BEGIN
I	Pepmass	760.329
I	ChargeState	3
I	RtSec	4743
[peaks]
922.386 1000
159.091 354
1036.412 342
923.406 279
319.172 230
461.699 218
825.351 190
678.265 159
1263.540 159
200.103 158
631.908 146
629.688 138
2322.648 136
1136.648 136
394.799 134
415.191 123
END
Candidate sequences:
1. AQSQAANNQSGWNPFEDDGSR | 90%
Modifications: none
Chemical formula: C93H135N31O37
Calculated mass: 2277.9635 Da
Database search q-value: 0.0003
Source protein: t-SNARE coiled-coil homology domain-containing protein (RvY_17119-1, A0A1D1W513)
Position in protein: 134-154
Taxon: Ramazzottius varieornatus
Observed mass: 2277.965 Da
Identified fragments:
159.091 W immonium
200.103 b2
319.172 y3
415.191 b4
461.699 y8^2+
678.265 y6
922.386 y8
1036.412 y9

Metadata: Species listed for the study: Ramazzottius varieornatus and Hypsibius exemplaris. Sample details: material: storage cells; treatment: starved 48 h. The digestion used trypsin. The instrument in this experiment was Orbitrap Exploris 480; ions were fragmented by HCD.